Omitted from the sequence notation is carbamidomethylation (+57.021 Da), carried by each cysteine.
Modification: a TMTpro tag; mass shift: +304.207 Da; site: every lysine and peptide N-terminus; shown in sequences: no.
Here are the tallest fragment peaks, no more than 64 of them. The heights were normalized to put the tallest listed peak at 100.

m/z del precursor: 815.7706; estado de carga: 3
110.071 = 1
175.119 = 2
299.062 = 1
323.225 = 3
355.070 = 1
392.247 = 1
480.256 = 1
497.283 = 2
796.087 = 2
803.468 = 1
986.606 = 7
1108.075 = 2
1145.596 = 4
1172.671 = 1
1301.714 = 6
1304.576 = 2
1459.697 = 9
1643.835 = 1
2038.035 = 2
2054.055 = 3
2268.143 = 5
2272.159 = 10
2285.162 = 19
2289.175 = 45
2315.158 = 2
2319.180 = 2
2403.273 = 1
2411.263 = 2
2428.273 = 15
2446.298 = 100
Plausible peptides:
* SPGTRPEDEADGKPPQR (confidence 90%)
Modified residues: only the fixed ones
Chemical formula: C91[13C]14H171N27[15N]4O35
Theoretical neutral mass: 2444.2905 Da
Share of listed intensity explained: 13%
Bond coverage: 7 of 16
Protein: Sodium- and chloride-dependent taurine transporter (Slc6a6, P31643)
Position in protein: 25-41
Protein's organism: Rattus norvegicus
Measured neutral mass: 2444.290 Da
Order not shown by the fragments: P2-R5, P6-D8, A10-D11, G12-K13, P14-Q16
Annotation:
110.071 = 1 = n/a
175.119 = 2 = y1
299.062 = 1 = n/a
323.225 = 3 = n/a
355.070 = 1 = n/a
392.247 = 1 = b1
480.256 = 1 = y4-17
497.283 = 2 = y4
796.087 = 2 = n/a
803.468 = 1 = b5
986.606 = 7 = y6
1108.075 = 2 = n/a
1145.596 = 4 = n/a
1172.671 = 1 = y8
1301.714 = 6 = y9
1304.576 = 2 = n/a
1459.697 = 9 = b11
1643.835 = 1 = n/a
2038.035 = 2 = n/a
2054.055 = 3 = y16
2268.143 = 5 = n/a
2272.159 = 10 = n/a
2285.162 = 19 = n/a
2289.175 = 45 = n/a
2315.158 = 2 = n/a
2319.180 = 2 = n/a
2403.273 = 1 = n/a
2411.263 = 2 = n/a
2428.273 = 15 = n/a
2446.298 = 100 = n/a

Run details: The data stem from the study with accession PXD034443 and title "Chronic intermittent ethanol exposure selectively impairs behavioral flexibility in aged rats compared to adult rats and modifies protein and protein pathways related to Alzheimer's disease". Source organism: Rattus norvegicus. Experimental condition: material: hippocampus; time: young adult (8 weeks old at start); tmt mix: ethanol gavage and water gavage rats; fraction: 16. Digested with trypsin. Instrument of acquisition: Q Exactive HF.